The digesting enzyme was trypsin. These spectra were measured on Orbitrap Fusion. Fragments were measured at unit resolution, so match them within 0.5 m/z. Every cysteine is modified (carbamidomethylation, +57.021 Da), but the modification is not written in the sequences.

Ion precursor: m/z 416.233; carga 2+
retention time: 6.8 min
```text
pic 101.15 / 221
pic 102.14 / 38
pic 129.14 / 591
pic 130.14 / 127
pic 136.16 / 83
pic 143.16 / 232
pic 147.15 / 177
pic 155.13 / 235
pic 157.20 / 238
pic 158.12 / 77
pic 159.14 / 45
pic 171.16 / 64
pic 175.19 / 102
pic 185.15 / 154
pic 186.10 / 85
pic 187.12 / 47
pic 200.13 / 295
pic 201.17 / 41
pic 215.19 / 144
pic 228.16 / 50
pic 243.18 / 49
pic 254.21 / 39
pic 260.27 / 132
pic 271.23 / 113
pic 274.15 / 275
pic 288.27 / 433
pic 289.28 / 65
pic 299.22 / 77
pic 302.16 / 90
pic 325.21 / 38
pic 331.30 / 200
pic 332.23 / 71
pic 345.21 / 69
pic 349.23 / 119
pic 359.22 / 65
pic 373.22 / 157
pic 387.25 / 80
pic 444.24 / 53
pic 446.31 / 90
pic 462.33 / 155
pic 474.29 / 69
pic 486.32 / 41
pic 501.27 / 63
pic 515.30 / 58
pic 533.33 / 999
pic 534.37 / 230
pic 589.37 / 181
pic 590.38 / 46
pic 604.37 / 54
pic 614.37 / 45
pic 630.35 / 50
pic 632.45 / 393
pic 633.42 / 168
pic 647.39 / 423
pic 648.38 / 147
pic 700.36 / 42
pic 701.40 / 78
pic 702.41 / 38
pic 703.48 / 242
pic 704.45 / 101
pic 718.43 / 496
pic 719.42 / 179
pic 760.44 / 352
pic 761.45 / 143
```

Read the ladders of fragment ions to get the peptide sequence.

Precursor: m/z 416.233; charge: 2+; neutral mass: 830.451 Da.

y ladder, starting at 19.018 for water plus a proton, read from the C-terminus:
y1 147.15: +128.13 = K/Q
y2 260.27: +113.12 = L/I
y3 331.30: +71.03 = A
y4 446.31: +115.01 = D
y5 533.33: +87.02 = S
y6 632.45: +99.12 = V
y7 703.48: +71.03 = A
y8 760.44: +56.96 = G
Step from the final y ion to the whole peptide (MH+): 71.02 = A

b series, reading in from the N-terminus, initial value a proton (1.007):
b ion 129.14: +128.13 = maybe K/Q, or A + G; order not shown
b ion 200.13: +70.99 = A
b ion 299.22: +99.09 = V
b ion 501.27: +202.05 = maybe A + M, or D + S, or T + T; order not shown
Difference between MH+ less water and the last b ion: 312.18 = perhaps R + R

Sequence matched: AGAVSDAIK (theoretical mass 830.450 Da). Telling L from I or K from Q takes more than these masses.

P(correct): 0.99
Fragment ions: a2 at 101.15; b2 at 129.14; y1 at 147.15; b3 at 200.13; y2-NH3 at 243.18; y2 at 260.27; a4 at 271.23; b4 at 299.22; y3 at 331.30; y4 at 446.31; b6 at 501.27; y5-H2O at 515.30; y5 at 533.33; y5 iso1 at 534.37; y6-H2O at 614.37; y6 at 632.45; y6 iso1 at 633.42; y7 at 703.48; y7 iso1 at 704.45; y8 at 760.44; y8 iso1 at 761.45